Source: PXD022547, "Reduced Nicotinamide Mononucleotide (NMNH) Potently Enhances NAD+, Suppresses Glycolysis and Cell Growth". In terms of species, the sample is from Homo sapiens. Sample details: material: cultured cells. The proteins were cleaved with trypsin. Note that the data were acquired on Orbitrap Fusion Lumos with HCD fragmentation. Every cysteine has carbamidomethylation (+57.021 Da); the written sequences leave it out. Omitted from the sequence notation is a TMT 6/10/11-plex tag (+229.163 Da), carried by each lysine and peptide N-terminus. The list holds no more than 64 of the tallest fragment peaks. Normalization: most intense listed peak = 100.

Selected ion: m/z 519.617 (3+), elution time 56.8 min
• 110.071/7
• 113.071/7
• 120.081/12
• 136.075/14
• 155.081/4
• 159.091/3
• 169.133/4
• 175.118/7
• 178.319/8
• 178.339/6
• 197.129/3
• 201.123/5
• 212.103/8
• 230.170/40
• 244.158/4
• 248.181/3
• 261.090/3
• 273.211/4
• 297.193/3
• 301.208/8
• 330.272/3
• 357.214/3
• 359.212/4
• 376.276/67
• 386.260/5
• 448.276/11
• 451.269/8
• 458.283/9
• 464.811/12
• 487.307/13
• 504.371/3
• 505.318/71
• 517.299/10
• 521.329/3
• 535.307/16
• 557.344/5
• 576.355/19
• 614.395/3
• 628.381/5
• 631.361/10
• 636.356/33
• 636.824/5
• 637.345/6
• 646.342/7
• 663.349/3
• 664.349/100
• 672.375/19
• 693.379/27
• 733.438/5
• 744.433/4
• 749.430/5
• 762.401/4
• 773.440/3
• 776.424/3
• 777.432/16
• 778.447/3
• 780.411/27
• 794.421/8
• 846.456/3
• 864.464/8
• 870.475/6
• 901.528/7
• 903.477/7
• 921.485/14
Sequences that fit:
- AFSEISGMEK, very high
Mods: only the fixed ones | Calculated mass: 1555.8322 Da | Explained intensity: 67% | Bonds covered: 9 of 9 | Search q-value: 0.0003 | Species: Homo sapiens | Precursor neutral mass: 1555.829 Da | Stretches of unproven order: none
Ions assigned: 120.08: imm F, 201.12: IS internal, 230.17: tag ion, 244.16: y2-H2O++, 261.09: ME internal, 273.21: a1, 301.21: b1, 376.28: y1, 448.28: b2, 487.31: y2-H2O, 505.32: y2, 517.30: b3-H2O, 535.31: b3, 636.36: y3, 646.34: b4-H2O, 664.35: b4, 693.38: y4, 762.40: y5-H2O, 777.43: b5, 780.41: y5, 846.46: b6-H2O, 864.46: b6, 903.48: b7-H2O, 921.49: b7